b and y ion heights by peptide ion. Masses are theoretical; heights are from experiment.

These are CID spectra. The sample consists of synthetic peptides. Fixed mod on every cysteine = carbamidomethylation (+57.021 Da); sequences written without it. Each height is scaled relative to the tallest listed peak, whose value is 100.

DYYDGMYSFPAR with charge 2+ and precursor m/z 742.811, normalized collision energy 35
246.156 = 2 = y2, 279.098 = 15 = b2, 343.209 = 100 = y3,
436.210 = 1 = y7^2+, 442.161 = 12 = b3, 490.277 = 96 = y4,
522.234 = 1 = y9^2+, 557.188 = 19 = b4, 577.309 = 98 = y5,
603.766 = 68 = y10^2+, 614.209 = 9 = b5, 685.298 = 12 = y11^2+,
740.373 = 1 = y6, 745.250 = 1 = b6, 871.413 = 14 = y7,
908.313 = 64 = b7, 928.435 = 45 = y8, 995.345 = 64 = b8,
1043.462 = 60 = y9, 1142.414 = 65 = b9, 1206.525 = 30 = y10,
1239.466 = 2 = b10, 1310.503 = 8 = b11

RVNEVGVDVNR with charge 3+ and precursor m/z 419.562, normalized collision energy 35
128.592 = 1 = b2^2+, 175.119 = 1 = y1, 194.619 = 1 = y3^2+,
250.135 = 4 = b4^2+, 252.132 = 6 = y4^2+, 256.177 = 1 = b2,
289.162 = 12 = y2, 299.669 = 35 = b5^2+, 301.666 = 17 = y5^2+,
328.180 = 21 = b6^2+, 330.177 = 32 = y6^2+, 370.220 = 2 = b3,
377.714 = 63 = b7^2+, 379.711 = 5 = y7^2+, 388.230 = 20 = y3,
435.227 = 12 = b8^2+, 444.233 = 1 = y8^2+, 484.762 = 11 = b9^2+,
499.262 = 63 = b4, 501.254 = 1 = y9^2+, 503.257 = 100 = y4,
541.783 = 1 = b10^2+, 550.788 = 1 = y10^2+, 598.331 = 33 = b5,
602.326 = 9 = y5, 655.352 = 45 = b6, 659.347 = 62 = y6,
754.421 = 4 = b7, 758.416 = 1 = y7, 869.448 = 2 = b8,
968.516 = 1 = b9, 1001.501 = 1 = y9

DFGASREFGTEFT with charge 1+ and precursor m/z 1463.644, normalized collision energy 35
478.193 = 1 = b5, 497.224 = 1 = y4, 554.246 = 1 = y5,
634.294 = 1 = b6, 701.314 = 1 = y6, 763.337 = 2 = b7,
830.357 = 1 = y7, 910.405 = 1 = b8, 967.427 = 1 = b9,
986.458 = 1 = y8, 1068.474 = 1 = b10, 1073.490 = 1 = y9,
1144.527 = 1 = y10, 1197.517 = 15 = b11, 1201.548 = 4 = y11,
1344.585 = 7 = b12, 1348.617 = 100 = y12

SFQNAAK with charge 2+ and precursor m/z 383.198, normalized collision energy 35
147.113 = 6 = y1, 202.119 = 1 = y4^2+, 218.150 = 3 = y2,
235.108 = 38 = b2, 266.148 = 1 = y5^2+, 289.187 = 2 = y3,
339.682 = 6 = y6^2+, 363.166 = 3 = b3, 403.230 = 20 = y4,
477.209 = 1 = b4, 531.289 = 100 = y5, 548.246 = 2 = b5,
619.283 = 5 = b6, 678.357 = 1 = y6

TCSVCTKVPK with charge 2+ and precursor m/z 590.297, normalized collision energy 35
244.166 = 46 = y2, 262.086 = 18 = b2, 343.234 = 11 = y3,
349.118 = 6 = b3, 366.707 = 1 = y6^2+, 416.241 = 2 = y7^2+,
419.183 = 6 = b7^2+, 448.186 = 2 = b4, 459.758 = 5 = y8^2+,
468.717 = 3 = b8^2+, 471.329 = 7 = y4, 517.244 = 3 = b9^2+,
539.773 = 18 = y9^2+, 572.377 = 44 = y5, 608.217 = 2 = b5,
709.264 = 4 = b6, 732.407 = 27 = y6, 831.476 = 16 = y7,
837.359 = 14 = b7, 918.508 = 83 = y8, 936.428 = 100 = b8,
1033.480 = 4 = b9, 1078.538 = 1 = y9

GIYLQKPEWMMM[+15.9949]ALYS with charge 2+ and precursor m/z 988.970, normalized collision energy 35
334.176 = 7 = b3, 382.197 = 2 = y3, 447.260 = 9 = b4,
453.234 = 1 = y4, 465.258 = 1 = b8^2+, 558.298 = 2 = b9^2+,
575.319 = 22 = b5, 600.270 = 1 = y5, 689.338 = 1 = b11^2+,
701.814 = 2 = y11^2+, 703.414 = 24 = b6, 731.310 = 5 = y6,
762.856 = 4 = b12^2+, 798.375 = 48 = b13^2+, 800.466 = 3 = b7,
822.385 = 10 = y13^2+, 854.917 = 100 = b14^2+, 862.351 = 11 = y7,
929.509 = 10 = b8, 960.459 = 2 = y15^2+, 1048.430 = 5 = y8,
1115.588 = 14 = b9, 1177.473 = 7 = y9, 1246.629 = 13 = b10,
1274.525 = 35 = y10, 1377.669 = 1 = b11, 1402.620 = 15 = y11,
1524.705 = 9 = b12, 1530.679 = 4 = y12, 1595.742 = 19 = b13,
1643.763 = 1 = y13, 1708.826 = 7 = b14

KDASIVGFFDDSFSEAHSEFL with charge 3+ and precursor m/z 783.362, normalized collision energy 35
244.129 = 1 = b2, 258.145 = 1 = b5^2+, 279.170 = 11 = y2,
315.166 = 1 = b3, 336.190 = 1 = b7^2+, 352.174 = 1 = y6^2+,
402.198 = 1 = b4, 408.213 = 1 = y3, 416.695 = 1 = y7^2+,
460.211 = 1 = y8^2+, 483.258 = 1 = b9^2+, 495.245 = 1 = y4,
515.282 = 2 = b5, 533.746 = 2 = y9^2+, 577.262 = 2 = y10^2+,
598.285 = 4 = b11^2+, 614.351 = 5 = b6, 632.304 = 4 = y5,
671.372 = 6 = b7, 692.289 = 3 = y12^2+, 703.341 = 9 = y6,
715.335 = 6 = b13^2+, 758.851 = 4 = b14^2+, 818.441 = 4 = b8,
823.373 = 3 = b15^2+, 832.384 = 3 = y7, 839.357 = 2 = y14^2+,
858.891 = 4 = b16^2+, 867.868 = 3 = y15^2+, 917.402 = 4 = y16^2+,
919.416 = 7 = y8, 927.421 = 11 = b17^2+, 965.509 = 1 = b9,
970.937 = 2 = b18^2+, 973.944 = 1 = y17^2+, 1017.460 = 2 = y18^2+,
1035.458 = 100 = b19^2+, 1052.979 = 8 = y19^2+, 1066.484 = 5 = y9,
1080.536 = 3 = b10, 1108.992 = 97 = b20^2+, 1110.492 = 52 = y20^2+,
1153.516 = 1 = y10, 1195.563 = 1 = b11, 1268.543 = 1 = y11,
1282.595 = 1 = b12, 1429.663 = 1 = b13, 1530.638 = 1 = y13,
1677.707 = 1 = y14

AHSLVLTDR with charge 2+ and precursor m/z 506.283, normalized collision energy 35
175.119 = 6 = y1, 205.113 = 1 = b4^2+, 209.103 = 44 = b2,
290.146 = 2 = y2, 296.135 = 11 = b3, 302.177 = 1 = y5^2+,
311.190 = 1 = b6^2+, 358.719 = 1 = y6^2+, 391.194 = 16 = y3,
409.219 = 5 = b4, 419.227 = 1 = b8^2+, 470.764 = 21 = y8^2+,
603.346 = 23 = y5, 621.372 = 6 = b6, 716.430 = 34 = y6,
722.420 = 2 = b7, 803.462 = 100 = y7, 837.446 = 4 = b8,
940.521 = 1 = y8